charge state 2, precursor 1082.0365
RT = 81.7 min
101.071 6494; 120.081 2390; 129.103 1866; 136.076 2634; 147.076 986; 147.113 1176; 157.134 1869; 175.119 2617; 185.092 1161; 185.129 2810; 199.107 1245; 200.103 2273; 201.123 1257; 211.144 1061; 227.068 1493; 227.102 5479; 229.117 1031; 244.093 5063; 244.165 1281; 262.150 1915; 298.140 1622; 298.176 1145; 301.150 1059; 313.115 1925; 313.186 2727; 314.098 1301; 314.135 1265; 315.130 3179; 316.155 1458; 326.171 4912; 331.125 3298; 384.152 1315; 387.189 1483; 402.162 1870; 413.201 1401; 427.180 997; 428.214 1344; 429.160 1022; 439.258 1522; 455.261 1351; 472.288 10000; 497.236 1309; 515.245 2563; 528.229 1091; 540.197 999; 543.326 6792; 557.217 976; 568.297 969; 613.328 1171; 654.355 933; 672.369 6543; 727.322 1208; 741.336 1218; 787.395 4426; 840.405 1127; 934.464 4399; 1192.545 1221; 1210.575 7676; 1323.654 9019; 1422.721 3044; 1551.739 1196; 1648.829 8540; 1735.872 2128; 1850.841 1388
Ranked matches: {"IAQDSPEVLEFFDEAPISR": 0.99}
Formula: C97H147N23O33 | Calculated mass: 2162.0532 Da | Mass error: +2.4 ppm | Bond coverage: 14 of 18 | Observed mass: 2162.058 Da | Cleavage: one end was not made by the enzyme | Stretches of unproven order: I1-A2, P6-E7, E10-F11, P16-I17
Peak labels:
Imm-Q	101.071
Imm-F	120.081
a2	157.134
y1	175.119
internal-SP	185.092
b2	185.129
internal-PE-CO	199.107
internal-AQ	200.103
internal-IS	201.123
internal-PI	211.144
internal-PE	227.102
internal-EV	229.117
internal-QD	244.093
y2	262.150
internal-EAP	298.140
internal-PIS	298.176
internal-QDS-H2O	313.115
b3	313.186
internal-SPE	314.135
internal-AQD	315.130
internal-PEV	326.171
internal-QDS	331.125
internal-AQDS	402.162
internal-SPEV	413.201
b4	428.214
internal-DSPE	429.160
internal-PEVL	439.258
y4-NH3	455.261
y4	472.288
b5-H2O	497.236
b5	515.245
y5	543.326
internal-PEVLE	568.297
y6-H2O	654.355
y6	672.369
b7	741.336
y7	787.395
b8	840.405
y8	934.464
y10	1210.575
y11	1323.654
y12	1422.721
y14	1648.829
y15	1735.872

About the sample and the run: The sample was obtained from Drosophila melanogaster. Cleavage enzyme: trypsin. Fragment spectra were generated by HCD and measured on Q Exactive.